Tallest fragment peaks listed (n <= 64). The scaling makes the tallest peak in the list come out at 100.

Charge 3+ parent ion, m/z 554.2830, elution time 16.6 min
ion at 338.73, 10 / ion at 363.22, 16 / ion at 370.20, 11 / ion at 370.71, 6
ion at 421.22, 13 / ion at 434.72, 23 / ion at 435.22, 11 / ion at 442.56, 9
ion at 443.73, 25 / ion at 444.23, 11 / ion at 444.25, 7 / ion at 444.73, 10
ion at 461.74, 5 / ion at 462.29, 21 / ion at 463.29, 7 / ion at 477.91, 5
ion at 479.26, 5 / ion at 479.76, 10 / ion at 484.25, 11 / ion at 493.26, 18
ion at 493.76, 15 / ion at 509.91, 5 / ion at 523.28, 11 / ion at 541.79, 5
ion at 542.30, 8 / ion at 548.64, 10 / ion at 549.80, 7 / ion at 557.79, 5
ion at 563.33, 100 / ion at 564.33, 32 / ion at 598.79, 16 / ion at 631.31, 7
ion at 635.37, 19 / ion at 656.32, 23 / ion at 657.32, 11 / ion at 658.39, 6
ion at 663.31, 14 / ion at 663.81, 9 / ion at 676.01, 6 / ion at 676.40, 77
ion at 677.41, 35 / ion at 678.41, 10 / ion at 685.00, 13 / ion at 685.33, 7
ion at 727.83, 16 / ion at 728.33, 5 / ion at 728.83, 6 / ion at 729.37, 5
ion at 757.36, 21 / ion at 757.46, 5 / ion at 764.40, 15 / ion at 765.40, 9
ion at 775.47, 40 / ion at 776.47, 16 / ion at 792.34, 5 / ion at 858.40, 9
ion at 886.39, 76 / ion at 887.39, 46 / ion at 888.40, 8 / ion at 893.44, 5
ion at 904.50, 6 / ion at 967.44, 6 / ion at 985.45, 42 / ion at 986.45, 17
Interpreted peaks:
563.33 y5
676.40 y6
886.39 b8
887.39 b8 13C
985.45 b9
775.47 y7
677.41 y6 13C
564.33 y5 13C
443.73 b8^2+ or y8-H2O^2+
656.32 b6
434.72 b8-H2O^2+
462.29 y4
757.36 b7
493.26 b9^2+
986.45 b9 13C
776.47 y7 13C
363.22 y3
657.32 b6 13C
484.25 b9-H2O^2+
523.28 b5-H2O
370.20 b7-H2O^2+
548.64 prec-H2O^3+
338.73 y6^2+
463.29 y4 13C
967.44 b9-H2O
904.50 y8
Hits:
1. GTREPDTEVITVEKS, 0.99
Mods: none; Formula: C69H117N19O28; Calculated monoisotopic mass: 1659.8315 Da; Cleavages seen: 7 of 14; Organism: Homo sapiens; Precursor neutral mass: 1659.827 Da; Specificity: one end was not made by the enzyme; Stretches of unproven order: G1-D6, E13-S15

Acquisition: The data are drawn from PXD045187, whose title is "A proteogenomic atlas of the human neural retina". Sampled organism(s): Homo sapiens. Sample details: material: neural retina; clinical group: healthy (no visual impairment). Proteins were digested with chymotrypsin. Data were collected on timsTOF Pro 2. The fragment scans are low resolution (about ±0.5 m/z).